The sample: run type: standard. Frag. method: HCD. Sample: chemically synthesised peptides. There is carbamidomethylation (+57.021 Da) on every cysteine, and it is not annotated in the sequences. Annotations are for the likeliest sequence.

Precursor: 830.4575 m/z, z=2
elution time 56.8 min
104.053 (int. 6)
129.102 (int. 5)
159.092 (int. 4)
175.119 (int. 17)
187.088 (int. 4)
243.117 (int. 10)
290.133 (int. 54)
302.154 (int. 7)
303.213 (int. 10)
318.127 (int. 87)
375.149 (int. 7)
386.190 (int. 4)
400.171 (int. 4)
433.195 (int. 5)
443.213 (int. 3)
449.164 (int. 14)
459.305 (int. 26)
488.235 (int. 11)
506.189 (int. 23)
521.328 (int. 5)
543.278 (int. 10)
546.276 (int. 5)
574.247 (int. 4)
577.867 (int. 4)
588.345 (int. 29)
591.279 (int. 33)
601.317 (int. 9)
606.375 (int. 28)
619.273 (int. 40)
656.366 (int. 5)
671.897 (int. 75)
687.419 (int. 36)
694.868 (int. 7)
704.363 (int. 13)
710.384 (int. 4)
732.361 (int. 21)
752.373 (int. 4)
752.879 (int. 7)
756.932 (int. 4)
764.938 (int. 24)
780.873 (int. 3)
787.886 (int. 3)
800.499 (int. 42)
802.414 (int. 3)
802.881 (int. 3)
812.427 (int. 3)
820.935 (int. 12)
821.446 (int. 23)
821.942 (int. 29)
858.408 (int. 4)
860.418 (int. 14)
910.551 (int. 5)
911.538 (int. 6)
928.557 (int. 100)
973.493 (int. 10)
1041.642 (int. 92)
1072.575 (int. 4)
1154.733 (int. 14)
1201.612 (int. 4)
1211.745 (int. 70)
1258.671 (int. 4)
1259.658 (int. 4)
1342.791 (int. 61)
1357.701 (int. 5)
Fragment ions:
ion	m/z
y1	175.119
y2	303.213
y4	459.305
y5	588.345
y6	687.419
y7	800.499
y8	928.557
y9	1041.642
y9++	521.328
y10	1154.733
y10++	577.867
y11	1211.745
y11++	606.375
y12	1342.791
y12++	671.897
y13++	764.938
b2	318.127
b3	449.164
b4	506.189
b5	619.273
b6	732.361
b7	860.418
b8	973.493
b9	1072.575
b10	1201.612
b12	1357.701
y8-H2O	910.551
y8-NH3	911.538
a2	290.133
a5	591.279
a6	704.363
precursor-H2O++	821.446
precursor-NH3++	821.942
MGL internal	302.154
WMG internal	375.149
WMGL internal	488.235
immonium M	104.053
immonium W	159.092
Top candidate: MWMGLIQLVEGVKR
Certainty: near certain, 99%
Formula: C75H126N20O18S2
Order not fixed by the main ion series: G11-V12